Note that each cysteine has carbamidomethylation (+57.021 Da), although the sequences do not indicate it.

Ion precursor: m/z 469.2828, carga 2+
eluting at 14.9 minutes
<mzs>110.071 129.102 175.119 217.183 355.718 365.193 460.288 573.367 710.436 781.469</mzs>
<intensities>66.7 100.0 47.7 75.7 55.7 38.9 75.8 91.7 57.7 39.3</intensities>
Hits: {"GVAHILATR": "confident, 99%"}
Elemental formula: C41H72N14O11 | Monoisotopic mass: 936.5505 Da | Error: +0.6 ppm | Bonds covered: 5 of 8 | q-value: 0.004 | Protein match: 40S ribosomal protein S14 (H312_03417, A0A059EWV8) | Measured neutral mass: 936.551 Da
Ion assignments:
175.119 → y1
460.288 → y4
573.367 → y5
710.436 → y6
355.718 → y6^2
781.469 → y7
365.193 → b4
129.102 → a2
110.071 → imm. H

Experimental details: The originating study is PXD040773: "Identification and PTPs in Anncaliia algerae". Derived from Anncaliia algerae. The proteins were cleaved with trypsin. Spectra were acquired by HCD fragmentation; the instrument was Q Exactive HF.